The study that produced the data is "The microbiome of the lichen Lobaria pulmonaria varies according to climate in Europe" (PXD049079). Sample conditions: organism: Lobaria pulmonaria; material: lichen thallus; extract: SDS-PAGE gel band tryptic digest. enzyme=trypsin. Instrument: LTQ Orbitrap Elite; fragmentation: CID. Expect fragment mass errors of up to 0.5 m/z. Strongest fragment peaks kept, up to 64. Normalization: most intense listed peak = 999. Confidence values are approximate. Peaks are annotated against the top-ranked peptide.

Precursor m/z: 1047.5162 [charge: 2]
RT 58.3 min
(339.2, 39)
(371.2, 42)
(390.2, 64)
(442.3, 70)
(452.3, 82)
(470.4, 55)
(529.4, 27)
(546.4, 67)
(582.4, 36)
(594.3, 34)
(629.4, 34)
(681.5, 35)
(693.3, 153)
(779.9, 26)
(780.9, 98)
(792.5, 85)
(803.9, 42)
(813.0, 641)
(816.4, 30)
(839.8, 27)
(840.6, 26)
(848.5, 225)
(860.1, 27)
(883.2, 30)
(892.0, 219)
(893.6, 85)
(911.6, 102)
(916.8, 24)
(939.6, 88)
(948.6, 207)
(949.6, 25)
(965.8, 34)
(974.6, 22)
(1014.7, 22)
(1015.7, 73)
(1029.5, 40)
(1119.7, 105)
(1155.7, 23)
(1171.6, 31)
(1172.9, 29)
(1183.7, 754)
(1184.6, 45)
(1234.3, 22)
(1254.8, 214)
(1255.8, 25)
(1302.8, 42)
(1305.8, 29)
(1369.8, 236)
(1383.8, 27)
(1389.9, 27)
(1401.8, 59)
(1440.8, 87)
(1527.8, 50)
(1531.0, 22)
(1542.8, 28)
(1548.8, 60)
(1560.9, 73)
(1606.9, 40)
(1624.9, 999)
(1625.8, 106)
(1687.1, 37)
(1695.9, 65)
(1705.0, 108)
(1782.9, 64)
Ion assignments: 390.2 -> y3, 452.3 -> b5-H2O, 470.4 -> b5, 529.4 -> y5-NH3, 546.4 -> y5, 693.3 -> y6, 792.5 -> y7, 813.0 -> y15^2+, 840.6 -> b9, 848.5 -> y16^2+, 892.0 -> y17^2+, 893.6 -> b10-H2O, 911.6 -> b10, 939.6 -> y8, 948.6 -> y18^2+, 1155.7 -> b12, 1183.7 -> y10, 1184.6 -> y10 isotope, 1254.8 -> y11, 1255.8 -> y11 isotope, 1302.8 -> b13, 1369.8 -> y12, 1383.8 -> b14-H2O, 1401.8 -> b14, 1440.8 -> y13, 1527.8 -> y14, 1531.0 -> b15-H2O, 1548.8 -> b15, 1606.9 -> y15-H2O, 1624.9 -> y15, 1625.8 -> y15 isotope, 1687.1 -> b17-H2O, 1695.9 -> y16, 1705.0 -> b17, 1782.9 -> y17
Sequence: VVISAPSADAPM(ox)FVM(ox)GVNEK (confident)
PTMs: oxidation on M12 and oxidation on M15
Elemental formula: C91H148N22O30S2
Calculated mass: 2093.0173 Da
Intensity explained: 82%
Cleavages seen: 14 of 19
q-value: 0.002
Observed mass: 2093.018 Da